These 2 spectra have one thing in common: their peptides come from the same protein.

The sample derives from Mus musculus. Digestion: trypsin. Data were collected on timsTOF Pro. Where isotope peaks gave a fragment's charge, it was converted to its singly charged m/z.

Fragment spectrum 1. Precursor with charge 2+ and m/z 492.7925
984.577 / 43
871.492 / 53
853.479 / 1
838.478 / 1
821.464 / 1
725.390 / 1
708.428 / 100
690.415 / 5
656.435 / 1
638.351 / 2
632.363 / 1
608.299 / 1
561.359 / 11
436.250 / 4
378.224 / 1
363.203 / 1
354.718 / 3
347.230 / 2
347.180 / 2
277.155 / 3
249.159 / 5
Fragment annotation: 347.230: y3; 561.359: y4; 708.428: y5; 354.718: y5^2; 871.492: y6; 436.250: y6^2; 277.155: b2; 638.351: b4; 838.478: b6; 690.415: y5-H2O; 853.479: y6-H2O; 249.159: a2; 984.577: p
Leading candidate: LYFK(hib)TVK
Assignment confidence: 0.90

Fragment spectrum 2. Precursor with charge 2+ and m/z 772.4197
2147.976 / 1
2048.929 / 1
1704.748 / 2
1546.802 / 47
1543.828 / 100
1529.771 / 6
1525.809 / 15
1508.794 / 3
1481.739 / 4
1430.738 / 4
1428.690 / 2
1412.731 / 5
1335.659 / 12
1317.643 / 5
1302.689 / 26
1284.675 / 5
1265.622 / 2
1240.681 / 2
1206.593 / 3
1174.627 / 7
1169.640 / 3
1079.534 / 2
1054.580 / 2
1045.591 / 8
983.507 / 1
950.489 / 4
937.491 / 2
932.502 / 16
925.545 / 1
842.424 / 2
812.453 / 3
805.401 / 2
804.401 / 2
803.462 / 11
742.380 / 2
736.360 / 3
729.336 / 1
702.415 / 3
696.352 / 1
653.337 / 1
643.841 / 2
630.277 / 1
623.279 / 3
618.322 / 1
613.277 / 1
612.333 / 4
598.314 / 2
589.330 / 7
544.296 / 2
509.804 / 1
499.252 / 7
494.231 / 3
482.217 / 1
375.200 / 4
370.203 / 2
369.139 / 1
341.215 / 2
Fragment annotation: 375.200: y3; 589.330: y4; 702.415: y5; 803.462: y6; 932.502: y7; 1045.591: y8; 1174.627: y9; 1302.689: y10; 1430.738: y11; 370.203: b3; 499.252: b4; 612.333: b5; 842.424: b7; 1169.640: b9; 1240.681: b10; 1284.675: y10-H2O; 1412.731: y11-H2O; 482.217: b4-NH3; 937.491: b8-H2O; 1543.828: p
Leading candidate: LQQEIETLK(hib)AER
Assignment confidence: 0.90

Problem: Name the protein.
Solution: Coiled-coil domain-containing protein 93 (Ccdc93, Q7TQK5).

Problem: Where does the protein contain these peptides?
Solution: LQQEIETLKAER (414-425), LYFKTVK (602-608).

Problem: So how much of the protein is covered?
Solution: In residues: 19 of 629, or 3%.